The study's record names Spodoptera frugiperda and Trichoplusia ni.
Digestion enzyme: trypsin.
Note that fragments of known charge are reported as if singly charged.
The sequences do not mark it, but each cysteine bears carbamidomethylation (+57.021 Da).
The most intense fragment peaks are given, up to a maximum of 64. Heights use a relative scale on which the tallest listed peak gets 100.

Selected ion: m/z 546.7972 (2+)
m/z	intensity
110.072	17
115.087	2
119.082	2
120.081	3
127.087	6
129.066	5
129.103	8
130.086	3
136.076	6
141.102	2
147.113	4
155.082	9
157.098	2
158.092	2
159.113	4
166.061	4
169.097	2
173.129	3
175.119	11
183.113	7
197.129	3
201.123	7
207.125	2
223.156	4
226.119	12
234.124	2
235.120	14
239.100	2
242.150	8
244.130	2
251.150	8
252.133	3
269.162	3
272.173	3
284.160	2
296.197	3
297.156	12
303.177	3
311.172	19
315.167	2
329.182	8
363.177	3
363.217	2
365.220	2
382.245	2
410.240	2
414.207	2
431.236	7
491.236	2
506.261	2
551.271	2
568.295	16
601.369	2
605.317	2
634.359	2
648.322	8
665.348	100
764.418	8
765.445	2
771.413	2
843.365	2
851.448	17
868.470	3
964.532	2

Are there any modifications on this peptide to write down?
No modifications to list.

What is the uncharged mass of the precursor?
1091.580 Da, calculated as (m/z − 1.00728) × 2.

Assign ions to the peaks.
Imm-H: 110.07
b(2): 129.07
y(1)-NH3: 158.09
int. LS-CO: 173.13
y(1): 175.12
int. LS-H2O: 183.11
int. VP: 197.13
int. LS: 201.12
int. PH-CO: 207.13
int. PH: 235.12
b(3): 242.15
int. SVP: 284.16
y(2): 303.18
b(4)-H2O: 311.17
b(4): 329.18
int. PHQ: 363.18
b(5)-H2O: 410.24
y(3)-NH3: 414.21
y(3): 431.24
int. PHQQ: 491.24
y(4)-NH3: 551.27
y(4): 568.30
y(5)-NH3: 648.32
y(5): 665.35
y(6): 764.42
y(7): 851.45
y(8): 964.53

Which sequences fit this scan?
GALSVPHQQR
Estimated probability: 99%

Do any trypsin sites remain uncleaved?
There are none.

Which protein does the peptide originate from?
CCR4-NOT transcription complex subunit 11 (SFRICE_014249, A0A2H1WQY9, Spodoptera frugiperda), residues 302 to 311; number of other genes with the same peptide: 1.

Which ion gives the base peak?
m/z 665.348 is assigned as y(5), that is, the last 5 residues (PHQQR), charge 1+.

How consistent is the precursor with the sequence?
Calculated m/z 546.7991 implies an error of -3.4 ppm.